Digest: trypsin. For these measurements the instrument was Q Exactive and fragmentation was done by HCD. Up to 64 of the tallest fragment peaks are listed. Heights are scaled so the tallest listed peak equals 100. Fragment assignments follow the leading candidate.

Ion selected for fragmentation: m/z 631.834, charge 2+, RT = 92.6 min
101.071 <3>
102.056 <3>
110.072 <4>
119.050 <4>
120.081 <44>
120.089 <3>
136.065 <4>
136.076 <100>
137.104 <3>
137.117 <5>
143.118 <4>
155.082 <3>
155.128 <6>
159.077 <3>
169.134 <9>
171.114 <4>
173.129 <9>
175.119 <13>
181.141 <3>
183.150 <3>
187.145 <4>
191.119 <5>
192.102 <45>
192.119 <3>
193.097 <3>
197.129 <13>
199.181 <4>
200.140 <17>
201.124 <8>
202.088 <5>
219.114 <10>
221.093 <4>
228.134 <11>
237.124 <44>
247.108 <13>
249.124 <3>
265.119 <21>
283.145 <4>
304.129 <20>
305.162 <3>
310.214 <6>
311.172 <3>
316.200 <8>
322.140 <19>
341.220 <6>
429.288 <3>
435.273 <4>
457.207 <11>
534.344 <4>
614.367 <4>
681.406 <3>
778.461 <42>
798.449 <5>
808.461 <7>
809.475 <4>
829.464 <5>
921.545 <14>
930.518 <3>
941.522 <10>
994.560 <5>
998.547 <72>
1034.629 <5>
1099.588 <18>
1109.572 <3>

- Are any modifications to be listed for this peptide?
  None.

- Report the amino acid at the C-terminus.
  Arginine (R)

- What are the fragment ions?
  175.119,y1
435.273,y3
534.344,y4
316.200,y5^2
778.461,y6
941.522,y7
998.547,y8
1099.588,y9
265.119,b2
322.140,b3
305.162,y2-17
614.367,y5-17
247.108,b2-18
304.129,b3-18
237.124,a2
159.077,TG internal
169.134,PV-28 internal
193.097,GY-28 internal
197.129,PV internal
221.093,GY internal
310.214,PVI internal
120.081,Imm-F
136.076,Imm-Y

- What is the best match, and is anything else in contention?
  YTGYFPVIFR
Reliability: near certain

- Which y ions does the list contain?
  y1, y3, y4, y5, y6, y7, y8 and y9.

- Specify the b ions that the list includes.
  b2 and b3.

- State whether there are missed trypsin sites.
  None.

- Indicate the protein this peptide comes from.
  Melanoma-associated antigen C1 (MAGEC1, O60732), residues 942 to 951.